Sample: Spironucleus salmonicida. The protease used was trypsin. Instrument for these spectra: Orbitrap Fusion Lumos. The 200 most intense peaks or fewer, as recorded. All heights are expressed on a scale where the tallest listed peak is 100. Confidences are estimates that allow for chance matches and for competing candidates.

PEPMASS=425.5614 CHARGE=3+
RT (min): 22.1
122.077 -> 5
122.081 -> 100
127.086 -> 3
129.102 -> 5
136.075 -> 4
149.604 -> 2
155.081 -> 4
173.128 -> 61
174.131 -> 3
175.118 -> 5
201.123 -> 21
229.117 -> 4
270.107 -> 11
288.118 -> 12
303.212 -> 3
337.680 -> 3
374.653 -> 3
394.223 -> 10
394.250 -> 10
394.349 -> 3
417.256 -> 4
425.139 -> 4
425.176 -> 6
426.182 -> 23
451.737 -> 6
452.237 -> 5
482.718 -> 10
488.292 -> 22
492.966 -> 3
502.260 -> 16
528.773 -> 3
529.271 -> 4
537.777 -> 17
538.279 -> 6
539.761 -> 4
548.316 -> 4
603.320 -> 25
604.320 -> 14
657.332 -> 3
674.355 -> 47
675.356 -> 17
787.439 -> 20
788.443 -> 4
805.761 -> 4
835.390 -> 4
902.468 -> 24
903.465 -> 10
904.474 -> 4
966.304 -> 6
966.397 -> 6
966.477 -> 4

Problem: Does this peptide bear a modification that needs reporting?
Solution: Modifications to report: none.

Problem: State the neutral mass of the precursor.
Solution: From (m/z − 1.00728) × 3 we get 1273.662 Da.

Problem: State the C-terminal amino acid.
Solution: R (arginine).

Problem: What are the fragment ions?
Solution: 175.118 y1 | 303.212 y2 | 417.256 y3 | 488.292 y4 | 603.320 y5 | 674.355 y6 | 337.680 y6++ | 787.439 y7 | 394.223 y7++ | 902.468 y8 | 451.737 y8++ | 502.260 y9++ | 537.777 y10++ | 201.123 b2 | 657.332 y6-NH3 | 528.773 y10-H2O++ | 529.271 y10-NH3++ | 173.128 a2 | 229.117 int(DL) | 270.107 int(ATD-H2O) | 288.118 int(ATD) | 174.131 a2 isotope | 452.237 y8++ isotope | 538.279 y10++ isotope | 604.320 y5 isotope | 675.356 y6 isotope | 788.443 y7 isotope | 903.465 y8 isotope | 904.474 y8 2nd isotope

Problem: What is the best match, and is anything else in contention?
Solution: {"SLATDLADANKR": "99%"}

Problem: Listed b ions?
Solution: b2.

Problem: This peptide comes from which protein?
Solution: Intraflagellar transport protein 72/74 (SS50377_15605, V6LJ08), residues 460 to 471.

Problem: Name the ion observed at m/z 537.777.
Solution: The m/z 537.777 peak is y10++, meaning the last 10 residues (ATDLADANKR), charge 2+.

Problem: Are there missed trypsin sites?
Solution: Yes, 1; the enzyme did not cut after K11.